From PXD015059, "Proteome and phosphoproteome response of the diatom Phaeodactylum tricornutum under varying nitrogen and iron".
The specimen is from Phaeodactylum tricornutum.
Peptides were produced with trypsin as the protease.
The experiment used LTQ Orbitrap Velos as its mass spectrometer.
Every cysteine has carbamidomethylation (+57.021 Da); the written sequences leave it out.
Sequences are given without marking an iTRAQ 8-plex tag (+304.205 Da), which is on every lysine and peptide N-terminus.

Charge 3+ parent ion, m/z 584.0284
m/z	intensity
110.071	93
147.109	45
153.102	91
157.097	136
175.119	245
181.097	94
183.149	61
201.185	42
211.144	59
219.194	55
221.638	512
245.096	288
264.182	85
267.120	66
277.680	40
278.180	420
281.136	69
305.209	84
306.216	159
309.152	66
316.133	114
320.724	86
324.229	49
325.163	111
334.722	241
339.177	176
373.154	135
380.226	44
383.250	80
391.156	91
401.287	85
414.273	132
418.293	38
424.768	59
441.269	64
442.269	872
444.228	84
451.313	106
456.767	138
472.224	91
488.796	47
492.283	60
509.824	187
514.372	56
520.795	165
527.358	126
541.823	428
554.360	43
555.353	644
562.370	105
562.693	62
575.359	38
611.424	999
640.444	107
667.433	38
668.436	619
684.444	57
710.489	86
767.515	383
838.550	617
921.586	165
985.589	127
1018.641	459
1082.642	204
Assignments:
- y5, 611.424
- b1, 442.269
- b2, 555.353
- b3, 668.436
- y8, 838.550
- b1^2, 221.638
- y10-64, 1018.641
- y10^2, 541.823
- b2^2, 278.180
- y7, 767.515
- int(PM[Oxidation]), 245.096
- y1, 175.119
- b3^2, 334.722
- y10, 1082.642
- y10-64^2, 509.824
- y9-64, 921.586
- b7^2, 520.795
- y5^2, 306.216
- b5^2, 456.767
- int(GV), 157.097
- int(PM[Oxidation]AG), 373.154
- a1, 414.273
- y9, 985.589
- a2, 527.358
- int(PM[Oxidation]A), 316.133
- a3, 640.444
- immonium H, 110.071
- int(PM[Oxidation]AGV), 472.224
- y6, 710.489
- y3, 401.287
- b4^2, 383.250
- parent-64^3, 562.693
- int(LP-28), 183.149
- b6^2, 492.283
- int(LP), 211.144
- y4, 514.372
- int(LLP), 324.229
Peptide matches:
1. HLLPM[Oxidation]AGVPILLR: 99%
Mods: oxidation on M5 | Chemical formula: C74[13C]7H140N21[15N]O18S | Calculated mass: 1749.0642 Da | Share of listed intensity explained: 83% | Bonds covered: 11 of 12 | Source protein: Translation initiation factor eIF2B subunit gamma (PHATR_46656, B5Y3C7) | Position in protein: 41-53 | Protein's organism: Phaeodactylum tricornutum | Order not fixed by the main ion series: none